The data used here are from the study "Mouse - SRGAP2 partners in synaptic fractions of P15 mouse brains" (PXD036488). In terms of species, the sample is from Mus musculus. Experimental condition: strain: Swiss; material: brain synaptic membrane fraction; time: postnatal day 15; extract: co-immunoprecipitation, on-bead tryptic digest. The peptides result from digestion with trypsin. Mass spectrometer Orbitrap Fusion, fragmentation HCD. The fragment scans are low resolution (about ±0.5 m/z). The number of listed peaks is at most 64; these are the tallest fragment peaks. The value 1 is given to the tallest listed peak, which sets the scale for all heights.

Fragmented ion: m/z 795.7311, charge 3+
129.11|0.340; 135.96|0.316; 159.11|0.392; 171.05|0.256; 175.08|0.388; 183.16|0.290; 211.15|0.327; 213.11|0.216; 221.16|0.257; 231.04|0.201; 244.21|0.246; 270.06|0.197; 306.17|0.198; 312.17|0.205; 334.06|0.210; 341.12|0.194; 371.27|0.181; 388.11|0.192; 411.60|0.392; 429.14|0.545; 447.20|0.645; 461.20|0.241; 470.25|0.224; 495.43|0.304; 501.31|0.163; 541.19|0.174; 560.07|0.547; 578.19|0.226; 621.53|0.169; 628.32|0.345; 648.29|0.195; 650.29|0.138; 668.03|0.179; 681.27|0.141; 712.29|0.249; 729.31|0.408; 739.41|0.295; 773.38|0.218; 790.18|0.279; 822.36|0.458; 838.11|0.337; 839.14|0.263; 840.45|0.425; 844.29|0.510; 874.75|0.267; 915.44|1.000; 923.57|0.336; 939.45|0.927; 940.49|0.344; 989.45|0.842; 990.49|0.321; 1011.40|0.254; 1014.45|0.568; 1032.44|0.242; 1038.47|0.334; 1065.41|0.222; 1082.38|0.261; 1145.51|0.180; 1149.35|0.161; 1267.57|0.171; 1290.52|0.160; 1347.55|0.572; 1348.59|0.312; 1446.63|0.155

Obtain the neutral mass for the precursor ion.
It comes to 2384.171 Da, via (m/z − 1.00728) × 3.

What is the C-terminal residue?
K, that is, lysine.

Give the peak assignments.
129.11 (y(1)-H2O), 175.08 (b(2)), 371.27 (y(3)-NH3 or b(4)-NH3), 388.11 (b(4)), 470.25 (b(9)++), 495.43 (y(8)++), 501.31 (y(4)), 648.29 (y(5)), 739.41 (b(7)), 773.38 (y(14)++), 822.36 (b(8)-H2O), 840.45 (b(8)), 939.45 (b(9)), 940.49 (b(9) M+1), 989.45 (y(8)), 990.49 (y(8) M+1), 1038.47 (b(10)), 1149.35 (y(21)++), 1267.57 (b(13)), 1290.52 (y(11)), 1347.55 (y(12)), 1348.59 (y(12) M+1), 1446.63 (y(13))

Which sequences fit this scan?
- SSRGFGFTVVGGDEPDEFLQIK - 0.99

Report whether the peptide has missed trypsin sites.
1 missed: after R3.

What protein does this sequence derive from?
Membrane-associated guanylate kinase, WW and PDZ domain-containing protein 1 (Magi1, Q6RHR9), residues 470 to 491.